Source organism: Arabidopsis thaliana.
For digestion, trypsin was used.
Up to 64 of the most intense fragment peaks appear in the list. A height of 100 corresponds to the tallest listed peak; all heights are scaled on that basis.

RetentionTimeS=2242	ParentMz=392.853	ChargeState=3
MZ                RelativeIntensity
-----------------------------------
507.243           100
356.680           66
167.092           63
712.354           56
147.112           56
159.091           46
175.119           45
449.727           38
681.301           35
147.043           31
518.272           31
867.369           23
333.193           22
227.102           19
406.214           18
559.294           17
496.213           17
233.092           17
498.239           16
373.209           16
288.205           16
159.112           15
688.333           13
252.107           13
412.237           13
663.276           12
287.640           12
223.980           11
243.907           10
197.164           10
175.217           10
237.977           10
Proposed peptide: YDSVH(+57.02)GQWK
Confidence: moderate
Labelled peaks:
ion	m/z
y1+	147.112
y2+	333.193
y4+	518.272
y5+	712.354
y5++	356.680
y6++	406.214
y7++	449.727
y8++	507.243
y8-H2O++	498.239
int. H(+57.02)G	252.107
int. DSVH(+57.02)	496.213
immonium W	159.091